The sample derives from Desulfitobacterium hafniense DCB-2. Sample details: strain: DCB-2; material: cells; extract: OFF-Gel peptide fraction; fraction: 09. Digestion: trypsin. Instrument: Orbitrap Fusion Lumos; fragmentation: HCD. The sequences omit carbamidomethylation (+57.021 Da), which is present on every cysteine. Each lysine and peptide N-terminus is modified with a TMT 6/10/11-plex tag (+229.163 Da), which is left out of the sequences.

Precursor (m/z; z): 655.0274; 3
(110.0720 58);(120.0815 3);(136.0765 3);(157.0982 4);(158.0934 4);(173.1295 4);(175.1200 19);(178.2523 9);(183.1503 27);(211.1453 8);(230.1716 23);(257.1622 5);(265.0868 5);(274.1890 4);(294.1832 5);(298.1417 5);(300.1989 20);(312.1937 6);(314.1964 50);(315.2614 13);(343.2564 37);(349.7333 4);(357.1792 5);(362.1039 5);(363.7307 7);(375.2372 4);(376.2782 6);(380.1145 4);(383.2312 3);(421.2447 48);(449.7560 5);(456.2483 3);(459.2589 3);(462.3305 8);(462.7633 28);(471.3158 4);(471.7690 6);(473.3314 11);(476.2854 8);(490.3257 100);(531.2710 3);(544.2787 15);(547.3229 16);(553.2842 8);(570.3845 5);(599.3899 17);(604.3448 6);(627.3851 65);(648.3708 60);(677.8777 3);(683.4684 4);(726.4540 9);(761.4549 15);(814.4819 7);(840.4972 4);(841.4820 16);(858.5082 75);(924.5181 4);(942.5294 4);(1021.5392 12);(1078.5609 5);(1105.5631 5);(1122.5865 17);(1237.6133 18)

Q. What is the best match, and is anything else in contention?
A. IFHVDTM(+31.99)PITATTVR, high, 90%

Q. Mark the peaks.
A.
175.1200,y1
274.1890,y2
375.2372,y3
476.2854,y4
547.3229,y5
648.3708,y6
761.4549,y7
858.5082,y8
1021.5392,y9
1122.5865,y10
1237.6133,y11
343.2564,b1
490.3257,b2
627.3851,b3
314.1964,b3^2+
726.4540,b4
363.7307,b4^2+
841.4820,b5
421.2447,b5^2+
942.5294,b6
471.7690,b6^2+
1105.5631,b7
553.2842,b7^2+
158.0934,y1-17
257.1622,y2-17
459.2589,y4-17
840.4972,y8-18
924.5181,b6-18
462.7633,b6-18^2+
544.2787,b7-18^2+
315.2614,a1
462.3305,a2
599.3899,a3
183.1503,internal PI-28
211.1453,internal PI
265.0868,internal TM(+31.99)
294.1832,internal PIT-18
312.1937,internal PIT
362.1039,internal DTM(+31.99)-18
380.1145,internal DTM(+31.99)
383.2312,internal PITA
110.0720,imm(H)
120.0815,imm(F)
230.1716,whole tag

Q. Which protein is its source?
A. Aspartate-semialdehyde dehydrogenase (asd, B8FQZ0), residues 218 to 232.

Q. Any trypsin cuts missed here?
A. No missed cleavages.